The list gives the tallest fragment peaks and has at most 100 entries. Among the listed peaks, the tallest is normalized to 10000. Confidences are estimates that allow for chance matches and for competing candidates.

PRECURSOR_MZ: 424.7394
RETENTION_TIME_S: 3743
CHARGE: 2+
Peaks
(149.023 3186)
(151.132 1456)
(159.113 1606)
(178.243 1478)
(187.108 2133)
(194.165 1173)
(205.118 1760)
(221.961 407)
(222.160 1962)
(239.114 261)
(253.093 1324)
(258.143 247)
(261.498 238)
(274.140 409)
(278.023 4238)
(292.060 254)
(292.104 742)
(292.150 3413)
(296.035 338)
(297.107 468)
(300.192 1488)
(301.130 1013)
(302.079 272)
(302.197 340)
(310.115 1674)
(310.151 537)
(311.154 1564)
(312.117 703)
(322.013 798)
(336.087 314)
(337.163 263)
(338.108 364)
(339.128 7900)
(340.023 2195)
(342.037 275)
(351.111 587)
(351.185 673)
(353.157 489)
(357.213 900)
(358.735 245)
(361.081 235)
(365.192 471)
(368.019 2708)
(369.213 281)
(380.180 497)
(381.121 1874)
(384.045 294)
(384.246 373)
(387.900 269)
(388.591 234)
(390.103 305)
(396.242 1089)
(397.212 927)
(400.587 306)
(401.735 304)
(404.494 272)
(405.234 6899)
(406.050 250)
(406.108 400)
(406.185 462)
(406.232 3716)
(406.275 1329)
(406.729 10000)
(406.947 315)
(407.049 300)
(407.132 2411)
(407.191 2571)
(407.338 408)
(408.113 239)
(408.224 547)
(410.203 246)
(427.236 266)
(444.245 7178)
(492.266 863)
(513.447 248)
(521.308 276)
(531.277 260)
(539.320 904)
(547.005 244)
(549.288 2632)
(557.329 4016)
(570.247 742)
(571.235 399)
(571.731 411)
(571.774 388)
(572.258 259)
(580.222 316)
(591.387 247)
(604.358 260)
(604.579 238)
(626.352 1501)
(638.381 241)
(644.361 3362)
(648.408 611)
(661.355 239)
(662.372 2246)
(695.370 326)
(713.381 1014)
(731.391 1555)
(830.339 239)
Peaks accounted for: 205.118 y(2); 292.150 y(3); 405.234 y(4); 492.266 y(5); 549.288 y(6); 662.372 y(7); 187.108 b(2); 300.192 b(3); 357.213 b(4); 444.245 b(5); 557.329 b(6); 644.361 b(7); 731.391 b(8); 274.140 y(3)-H2O; 531.277 y(6)-H2O; 539.320 b(6)-H2O; 626.352 b(7)-H2O; 713.381 b(8)-H2O; 159.113 a(2); 258.143 int(LGS)
Proposed peptide: SVLGSLSSV
ID confidence: very high
Molecular formula: C36H65N9O14
Monoisotopic mass: 847.4651 Da
Intensity explained: 36%
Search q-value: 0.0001
Protein's organism: Homo sapiens
Residues the ladder does not order: S1-V2

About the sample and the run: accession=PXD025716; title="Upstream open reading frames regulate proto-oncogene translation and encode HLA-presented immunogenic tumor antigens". Source organism: Homo sapiens. Sample details: material: CD34-enriched hematopoietic progenitor cells from mobilized blood; clinical group: benign (no hematological malignancy); extract: HLA class I peptides (W6/32 immunoaffinity); method: nano-LC-MS/MS, Orbitrap Fusion Lumos, CID, positive. The experiment did not involve protease digestion of the sample. These are CID spectra.